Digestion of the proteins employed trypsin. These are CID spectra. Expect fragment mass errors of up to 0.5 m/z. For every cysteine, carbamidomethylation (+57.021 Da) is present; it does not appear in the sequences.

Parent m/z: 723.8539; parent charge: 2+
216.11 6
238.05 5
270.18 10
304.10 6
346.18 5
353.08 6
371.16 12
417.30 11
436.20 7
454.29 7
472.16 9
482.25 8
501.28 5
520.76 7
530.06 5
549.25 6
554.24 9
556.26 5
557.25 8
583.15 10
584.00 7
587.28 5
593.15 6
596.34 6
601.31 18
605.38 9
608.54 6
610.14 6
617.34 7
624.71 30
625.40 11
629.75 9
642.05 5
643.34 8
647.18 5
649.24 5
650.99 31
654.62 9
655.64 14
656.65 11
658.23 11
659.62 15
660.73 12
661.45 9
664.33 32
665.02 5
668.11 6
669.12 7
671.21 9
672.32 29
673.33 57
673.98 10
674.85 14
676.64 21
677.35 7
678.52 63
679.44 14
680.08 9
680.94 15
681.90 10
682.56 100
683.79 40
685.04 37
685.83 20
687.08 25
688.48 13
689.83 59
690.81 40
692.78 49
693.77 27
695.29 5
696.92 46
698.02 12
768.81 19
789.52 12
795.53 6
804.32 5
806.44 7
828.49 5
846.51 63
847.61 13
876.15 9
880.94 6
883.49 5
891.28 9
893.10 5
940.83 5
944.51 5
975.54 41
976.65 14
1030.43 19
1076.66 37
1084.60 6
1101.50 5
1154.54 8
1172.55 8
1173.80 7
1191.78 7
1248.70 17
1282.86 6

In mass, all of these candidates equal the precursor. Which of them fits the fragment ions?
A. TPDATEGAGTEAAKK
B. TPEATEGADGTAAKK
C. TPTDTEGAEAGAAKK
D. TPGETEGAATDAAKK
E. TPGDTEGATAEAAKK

Pick E, TPGDTEGATAEAAKK. Count the b and y ions that match: 12 for A, 12 for B, 10 for C, 13 for D and 20 for E.

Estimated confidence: 98%
Marked peaks: 346.18 [y3], 371.16 [b4], 417.30 [y4], 454.29 [b5-18], 472.16 [b5], 596.34 [y12^2], 601.31 [b6], 617.34 [y6], 650.99 [b14^2], 658.23 [b7], 673.33 [y14^2], 789.52 [y8], 828.49 [y9-18], 846.51 [y9], 847.61 [y9 M+1], 883.49 [b10-18], 975.54 [y10], 976.65 [y10 M+1], 1030.43 [b11], 1076.66 [y11], 1101.50 [b12], 1154.54 [b13-18], 1172.55 [b13], 1248.70 [y13]